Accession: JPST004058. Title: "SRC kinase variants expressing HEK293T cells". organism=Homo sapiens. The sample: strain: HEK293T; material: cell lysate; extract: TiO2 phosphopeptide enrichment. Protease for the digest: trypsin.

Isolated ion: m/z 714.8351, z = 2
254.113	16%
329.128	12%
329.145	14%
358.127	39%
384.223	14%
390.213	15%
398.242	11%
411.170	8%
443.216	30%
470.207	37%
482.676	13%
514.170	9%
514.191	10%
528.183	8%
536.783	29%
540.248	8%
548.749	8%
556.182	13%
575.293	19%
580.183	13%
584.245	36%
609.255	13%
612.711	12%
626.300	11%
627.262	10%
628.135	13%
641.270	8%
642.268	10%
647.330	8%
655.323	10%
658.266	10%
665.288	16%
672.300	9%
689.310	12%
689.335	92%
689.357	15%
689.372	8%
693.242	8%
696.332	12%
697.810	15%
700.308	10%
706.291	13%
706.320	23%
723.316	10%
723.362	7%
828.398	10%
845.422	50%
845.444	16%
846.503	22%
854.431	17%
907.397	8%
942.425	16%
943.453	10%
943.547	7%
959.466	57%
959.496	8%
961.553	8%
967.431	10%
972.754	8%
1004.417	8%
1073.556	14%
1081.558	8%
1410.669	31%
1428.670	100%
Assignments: {"y3 +NTR": 390.213, "y5 +AN": 575.293, "y6 +N": 689.335, "y8 +GV": 845.422, "y9 +N": 959.466, "y10 2+ +I": 536.783, "b3 +Y[+79.9663]LI": 470.207, "b4 +N": 584.245, "b5 +G": 641.270, "y6-NH3": 672.300, "y8-NH3": 828.398, "y9-NH3": 942.425, "b6-NH3": 723.316, "b8-H2O": 907.397, "a2": 329.128, "parent-NH3 2+": 706.320, "parent": 1428.670, "internal INGV": 384.223, "internal LING": 398.242}
Plausible peptides:
#1 Y[+79.9663]LINGVNANNTR - very high, 99%
Error: -0.1 ppm
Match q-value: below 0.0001
Protein: Structural maintenance of chromosomes protein 2 (SMC2, O95347)
Location: 115-126
Species: Homo sapiens
Measured neutral mass: 1427.656 Da
Residues whose order the peaks leave open: Y1-L2, A8-N9, N10-R12